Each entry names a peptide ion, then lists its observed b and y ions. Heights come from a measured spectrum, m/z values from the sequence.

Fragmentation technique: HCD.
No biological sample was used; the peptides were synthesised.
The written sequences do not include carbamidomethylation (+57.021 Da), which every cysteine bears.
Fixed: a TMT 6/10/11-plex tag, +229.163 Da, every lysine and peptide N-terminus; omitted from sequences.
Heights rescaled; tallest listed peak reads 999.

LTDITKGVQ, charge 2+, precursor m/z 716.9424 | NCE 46
1090.63 = 20 [y8]
989.58 = 30 [y7]
874.56 = 50 [y6]
773.46 = 110 [b5]
761.47 = 100 [y5]
672.41 = 170 [b4]
660.42 = 100 [y4]
594.37 = 30 [b7^2+]
565.86 = 30 [b6^2+]
559.33 = 999 [b3]
444.30 = 100 [b2]
343.25 = 220 [b1]
147.08 = 40 [y1]

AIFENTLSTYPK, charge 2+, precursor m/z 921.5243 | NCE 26
1541.84 = 70 [y11]
1466.77 = 10 [b11]
1428.76 = 180 [y10]
1369.72 = 250 [b10]
1281.69 = 110 [y9]
1206.66 = 130 [b9]
1152.65 = 160 [y8]
1105.61 = 140 [b8]
1038.60 = 90 [y7]
1018.58 = 190 [b7]
937.56 = 130 [y6]
905.49 = 170 [b6]
824.47 = 290 [y5]
804.45 = 100 [b5]
737.44 = 140 [y4]
690.40 = 200 [b4]
636.39 = 200 [y3]
561.36 = 140 [b3]
473.33 = 999 [y2]
414.29 = 280 [b2]
376.28 = 60 [y1]
301.21 = 190 [b1]

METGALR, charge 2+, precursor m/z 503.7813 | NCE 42
719.36 = 539 [b5]
648.32 = 440 [b4]
646.35 = 110 [y6]
591.30 = 100 [b3]
517.31 = 230 [y5]
490.25 = 110 [b2]
416.26 = 50 [y4]
361.21 = 120 [b1]
288.20 = 60 [y2]
175.12 = 999 [y1]

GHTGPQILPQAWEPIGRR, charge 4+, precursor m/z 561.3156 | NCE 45
1209.65 = 50 [y10]
1112.60 = 40 [y9]
1033.60 = 60 [b8]
984.54 = 100 [y8]
956.52 = 70 [b16^2+]
920.52 = 100 [b7]
913.50 = 90 [y7]
871.46 = 50 [b14^2+]
807.43 = 230 [b6]
782.44 = 60 [y13^2+]
758.42 = 40 [b12^2+]
727.42 = 70 [y6]
718.41 = 80 [y12^2+]
679.37 = 40 [b5]
661.87 = 130 [y11^2+]
605.33 = 559 [y10^2+]
598.38 = 360 [y5]
582.32 = 959 [b4]
573.32 = 30 [y15^3+]
565.83 = 30 [b9^2+]
556.80 = 110 [y9^2+]
554.31 = 110 [y14^3+]
525.30 = 340 [b3]
517.30 = 50 [b8^2+]
501.33 = 50 [y4]
492.77 = 110 [y8^2+]
460.76 = 180 [b7^2+]
457.25 = 20 [y7^2+]
424.25 = 919 [b2]
404.22 = 959 [b6^2+]
388.24 = 80 [y3]
340.19 = 360 [b5^2+]
331.22 = 50 [y2]
299.69 = 240 [y5^2+]
291.66 = 420 [b4^2+]
287.19 = 420 [b1]
263.15 = 130 [b3^2+]
243.15 = 20 [y6^3+]
212.63 = 300 [b2^2+]
194.62 = 20 [y3^2+]
175.12 = 999 [y1]
130.09 = 20 [y3^3+]

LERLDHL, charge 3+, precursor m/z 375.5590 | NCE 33
856.51 = 40 [b5]
628.40 = 10 [b3]
497.29 = 70 [b6^2+]
428.76 = 999 [b5^2+]
371.24 = 40 [b4^2+]
314.70 = 100 [b3^2+]
269.16 = 20 [y2]
132.10 = 50 [y1]

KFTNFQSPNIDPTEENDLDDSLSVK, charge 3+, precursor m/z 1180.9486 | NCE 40
1790.89 = 110 [y14]
1750.95 = 80 [b11]
1522.84 = 80 [b9]
1463.74 = 130 [y11]
1334.70 = 90 [y10]
1311.75 = 320 [b7]
1224.71 = 519 [b6]
1220.66 = 90 [y9]
1105.63 = 260 [y8]
1096.66 = 320 [b5]
992.55 = 330 [y7]
949.59 = 599 [b4]
877.52 = 350 [y6]
875.98 = 80 [b11^2+]
835.54 = 110 [b3]
762.49 = 549 [y5]
761.92 = 160 [b9^2+]
734.50 = 140 [b2]
675.46 = 250 [y4]
656.38 = 440 [b7^2+]
612.86 = 759 [b6^2+]
587.43 = 430 [b1]
562.38 = 749 [y3]
548.83 = 280 [b5^2+]
475.34 = 270 [y2]
475.30 = 280 [b4^2+]
418.28 = 90 [b3^2+]
376.28 = 999 [y1]

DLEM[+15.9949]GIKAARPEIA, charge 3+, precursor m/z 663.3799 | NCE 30
345.20 = 999 [b1]

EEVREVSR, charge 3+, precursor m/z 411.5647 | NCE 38
587.32 = 130 [b3]
529.79 = 160 [b7^2+]
490.26 = 330 [y4]
488.26 = 729 [b2]
437.74 = 90 [y7^2+]
436.74 = 190 [b5^2+]
373.22 = 999 [y6^2+]
372.22 = 90 [b4^2+]
361.22 = 210 [y3]
359.21 = 360 [b1]
323.69 = 60 [y5^2+]
262.15 = 190 [y2]
175.12 = 500 [y1]

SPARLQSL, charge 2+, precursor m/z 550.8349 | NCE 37
784.47 = 710 [y7]
754.48 = 48 [b5]
687.41 = 36 [y6]
641.39 = 36 [b4]
616.38 = 24 [y5]
485.29 = 626 [b3]
460.28 = 12 [y4]
441.77 = 337 [b6^2+]
414.26 = 12 [b2]
392.74 = 36 [y7^2+]
377.74 = 96 [b5^2+]
347.19 = 48 [y3]
321.20 = 530 [b4^2+]
317.20 = 999 [b1]
219.13 = 385 [y2]
132.10 = 229 [y1]

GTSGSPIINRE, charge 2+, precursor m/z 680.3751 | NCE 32
1073.56 = 220 [y10]
1056.59 = 150 [b9]
972.51 = 210 [y9]
942.55 = 380 [b8]
885.48 = 150 [y8]
829.46 = 999 [b7]
828.46 = 110 [y7]
741.43 = 270 [y6]
716.38 = 30 [b6]
644.37 = 30 [y5]
619.32 = 699 [b5]
606.85 = 629 [b10^2+]
532.29 = 120 [b4]
531.29 = 90 [y4]
475.27 = 110 [b3]
418.20 = 100 [y3]
388.24 = 160 [b2]
304.16 = 70 [y2]
287.19 = 140 [b1]
148.06 = 10 [y1]